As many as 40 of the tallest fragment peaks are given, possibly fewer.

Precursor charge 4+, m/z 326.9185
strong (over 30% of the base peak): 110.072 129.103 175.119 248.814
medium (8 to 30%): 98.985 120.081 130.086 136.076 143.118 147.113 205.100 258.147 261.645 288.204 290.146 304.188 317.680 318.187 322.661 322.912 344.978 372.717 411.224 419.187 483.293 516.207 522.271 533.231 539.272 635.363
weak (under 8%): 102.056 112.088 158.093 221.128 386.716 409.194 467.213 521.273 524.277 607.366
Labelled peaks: y1+ (175.119) | y2+ (290.146) | y3+ (419.187) | y4+ (533.231) | b3+ (409.194) | b3++ (205.100) | b4+ (522.271) | b4++ (261.645) | b5+ (635.363) | b5++ (318.187) | b6++ (386.716) | b6+++ (258.147) | y1-NH3+ (158.093) | y4-NH3+ (516.207) | a5+ (607.366) | precursor-NH3++++ (322.661) | immonium E (102.056) | immonium H (110.072) | immonium R-NH3 (112.088) | precursor-NH3++++ isotope (322.912)
Likeliest peptide: HRDLLHNEDR - very strong, 99%
Backbone bonds with an ion: 7 of 9; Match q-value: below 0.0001; Source protein: Cleavage and polyadenylation specificity factor subunit 7 (CPSF7, Q8N684); Residues: 438-447; Taxon: Homo sapiens; Residues the ladder does not order: H1-D3

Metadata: In terms of species, the sample is from Homo sapiens. Conditions of this sample: material: cells; extract: anti-Flag immunoprecipitation. Enzyme: trypsin. Fragmentation by HCD; spectra measured on Q Exactive HF.